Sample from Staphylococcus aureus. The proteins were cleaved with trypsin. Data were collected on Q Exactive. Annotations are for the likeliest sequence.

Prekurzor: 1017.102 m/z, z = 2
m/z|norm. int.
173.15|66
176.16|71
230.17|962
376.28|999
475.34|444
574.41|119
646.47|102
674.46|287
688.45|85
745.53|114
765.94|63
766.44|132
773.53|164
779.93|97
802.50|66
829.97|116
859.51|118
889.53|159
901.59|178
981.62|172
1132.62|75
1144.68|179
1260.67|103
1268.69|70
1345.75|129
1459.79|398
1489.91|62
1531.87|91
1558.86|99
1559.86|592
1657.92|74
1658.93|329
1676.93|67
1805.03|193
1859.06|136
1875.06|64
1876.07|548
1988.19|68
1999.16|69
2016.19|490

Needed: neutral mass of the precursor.
2032.189 Da [(m/z − 1.00728) × 2].

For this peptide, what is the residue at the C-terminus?
K (lysine).

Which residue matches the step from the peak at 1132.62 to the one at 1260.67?
They sit 128.05 apart, and that matches glutamine (Q) (residue mass 128.06).

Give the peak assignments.
376.28 y1+ | 230.17 whole tag | 475.34 y2+ | 1459.79 b9+ | 674.46 b2+ | 1144.68 b6+ | 901.59 b4+ | 773.53 b3+ | 889.53 y6+ | 1345.75 b8+ | 574.41 y3+ | 745.53 a3+ | 1260.67 y9+ | 646.47 a2+ | 1558.86 b10+ | 779.93 b10++ | 688.45 y4+ | 1132.62 y8+ | 1657.92 b11+ | 802.50 y5+

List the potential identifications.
{"[+229.1629]-SK[+229.1629]VQNESNNVVK[+229.1629]": "very high"}

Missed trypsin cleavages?
Uncut after K2; total 1.

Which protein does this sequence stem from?
Amino acid permease (JX572_08445, A0A898CKP5), residues 2 to 13; it is shared, with other genes numbering 9.

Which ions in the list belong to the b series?
b2, b3, b4, b6, b8, b9, b10 and b11.

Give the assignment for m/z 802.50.
Ion y5+ is the peak at m/z 802.50: the last 5 residues (NNVVK), charge 1+.